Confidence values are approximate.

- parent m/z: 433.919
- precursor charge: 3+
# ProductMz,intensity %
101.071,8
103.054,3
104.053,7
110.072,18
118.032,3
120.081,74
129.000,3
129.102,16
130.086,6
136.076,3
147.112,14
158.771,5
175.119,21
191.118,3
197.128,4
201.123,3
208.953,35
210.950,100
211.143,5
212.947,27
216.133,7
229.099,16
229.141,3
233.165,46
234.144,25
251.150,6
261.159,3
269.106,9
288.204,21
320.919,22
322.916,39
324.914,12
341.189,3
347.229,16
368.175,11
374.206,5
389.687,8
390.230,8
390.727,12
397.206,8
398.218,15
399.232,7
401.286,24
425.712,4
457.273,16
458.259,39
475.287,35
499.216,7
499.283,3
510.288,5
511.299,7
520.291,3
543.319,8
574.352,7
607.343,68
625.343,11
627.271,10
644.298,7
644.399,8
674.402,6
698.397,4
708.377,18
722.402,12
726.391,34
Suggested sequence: FLHLNTVQLSK (high, 99%)
Intensity explained: 44%
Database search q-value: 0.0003
Measured neutral mass: 1298.735 Da
Order not shown by the fragments: F1-L2
Identified fragments:
mz,ion
147.11,y1+
234.14,y2+
347.23,y3+
475.29,y4+
574.35,y5+
520.29,y9++
261.16,b2+
398.22,b3+
511.30,b4+
625.34,b5+
726.39,b6+
129.10,y1-H2O+
130.09,y1-NH3+
216.13,y2-H2O+
457.27,y4-H2O+
458.26,y4-NH3+
229.14,y4-H2O++
708.38,b6-H2O+
233.17,a2+
698.40,a6+
201.12,TV internal
251.15,LH internal
101.07,imm Q
110.07,imm H
120.08,imm F

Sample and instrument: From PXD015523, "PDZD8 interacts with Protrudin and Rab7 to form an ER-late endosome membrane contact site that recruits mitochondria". Species of origin: Homo sapiens. Recorded for this sample: strain: HCT116; material: cells; treatment: DSP crosslinking; extract: immunoprecipitation, on-bead tryptic digest. The digestion used trypsin. Which instrument? Q Exactive Plus. Where isotope peaks gave a fragment's charge, it was converted to its singly charged m/z.